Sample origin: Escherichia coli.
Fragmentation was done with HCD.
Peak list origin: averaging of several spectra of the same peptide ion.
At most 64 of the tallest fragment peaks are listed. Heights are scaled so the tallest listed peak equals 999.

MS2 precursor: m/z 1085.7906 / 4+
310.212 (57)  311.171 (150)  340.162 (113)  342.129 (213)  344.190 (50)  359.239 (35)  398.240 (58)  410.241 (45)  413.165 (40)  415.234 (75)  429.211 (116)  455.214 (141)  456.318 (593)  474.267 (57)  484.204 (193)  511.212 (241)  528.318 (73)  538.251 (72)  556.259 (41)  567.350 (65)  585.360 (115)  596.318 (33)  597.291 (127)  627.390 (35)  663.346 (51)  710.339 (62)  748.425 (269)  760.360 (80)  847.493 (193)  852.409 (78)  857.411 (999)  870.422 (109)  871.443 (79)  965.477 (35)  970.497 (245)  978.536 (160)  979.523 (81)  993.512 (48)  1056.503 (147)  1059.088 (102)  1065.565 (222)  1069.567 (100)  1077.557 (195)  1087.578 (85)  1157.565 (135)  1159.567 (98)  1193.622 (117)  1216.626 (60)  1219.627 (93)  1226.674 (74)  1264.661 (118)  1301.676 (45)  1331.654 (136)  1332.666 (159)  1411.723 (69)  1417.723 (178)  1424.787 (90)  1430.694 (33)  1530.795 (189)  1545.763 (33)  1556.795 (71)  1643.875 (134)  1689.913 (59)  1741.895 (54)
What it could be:
- AAPDEITTAWPVN[+0.9840]VGPLNPHLYTPNQMFAQSMVYEPLVK (confidence 0.35)
- AAPDEITTAWPVNVGPLN[+0.9840]PHLYTPNQMFAQSMVYEPLVK (confidence 0.25)
- AAPDEITTAWPVNVGPLNPHLYTPN[+0.9840]QMFAQSMVYEPLVK (confidence 0.25)
The doubt is over which residue is modified.
Organism: Escherichia coli
Peak assignments, taking the likeliest candidate: 310.212 internal PLV, 340.162 internal PNQ, 342.129 internal PDE, 413.165 internal APDE, 455.214 internal PDEI, 456.318 y4, 484.204 b5, 556.259 internal PDEIT, 567.350 y5-H2O, 585.360 y5, 597.291 b6, 748.425 y6, 847.493 y7, 852.409 b9-H2O, 870.422 b9, 978.536 y8, 979.523 y8 iso1, 1056.503 b10, 1065.565 y9, 1193.622 y10, 1264.661 y11, 1411.723 y12